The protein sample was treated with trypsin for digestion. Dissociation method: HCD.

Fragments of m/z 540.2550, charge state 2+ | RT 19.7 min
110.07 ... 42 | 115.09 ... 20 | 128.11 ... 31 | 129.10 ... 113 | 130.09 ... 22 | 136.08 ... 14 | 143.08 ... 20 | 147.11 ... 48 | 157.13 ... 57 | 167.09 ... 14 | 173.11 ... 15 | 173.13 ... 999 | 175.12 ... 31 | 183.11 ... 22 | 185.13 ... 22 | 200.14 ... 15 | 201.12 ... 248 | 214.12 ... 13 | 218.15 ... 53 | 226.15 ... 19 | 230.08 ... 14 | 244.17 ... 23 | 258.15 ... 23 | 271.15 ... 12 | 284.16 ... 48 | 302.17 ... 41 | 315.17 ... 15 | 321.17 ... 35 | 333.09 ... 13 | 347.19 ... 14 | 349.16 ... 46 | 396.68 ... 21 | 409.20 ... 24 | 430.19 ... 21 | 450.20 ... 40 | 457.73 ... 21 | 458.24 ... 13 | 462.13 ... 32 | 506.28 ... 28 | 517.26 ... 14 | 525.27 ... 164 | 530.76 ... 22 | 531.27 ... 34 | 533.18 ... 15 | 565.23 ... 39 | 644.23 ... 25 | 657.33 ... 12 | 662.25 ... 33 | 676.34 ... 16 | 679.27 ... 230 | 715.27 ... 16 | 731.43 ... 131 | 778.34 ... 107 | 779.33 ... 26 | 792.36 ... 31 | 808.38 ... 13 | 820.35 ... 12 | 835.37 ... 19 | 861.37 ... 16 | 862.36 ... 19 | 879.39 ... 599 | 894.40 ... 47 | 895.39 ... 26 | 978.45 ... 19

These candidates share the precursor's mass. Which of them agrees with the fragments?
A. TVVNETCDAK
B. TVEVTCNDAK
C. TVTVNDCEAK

Answer: C
The b and y ion matches total 6 for A, 6 for B and 12 for C.

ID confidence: 99%
Identified fragments: 129.10 y1-18, 130.09 y1-17, 147.11 y1, 173.13 a2, 183.11 b2-18, 200.14 y2-18, 201.12 b2, 214.12 internal VN, 218.15 y2, 230.08 internal ND, 284.16 b3-18, 302.17 b3, 315.17 internal TVN, 333.09 internal NDC, 347.19 y3, 430.19 internal TVND, 450.20 y4, 462.13 internal NDCE, 565.23 y5, 662.25 y6-17, 679.27 y6, 778.34 y7, 861.37 y8-18, 862.36 b8, 879.39 y8, 978.45 y9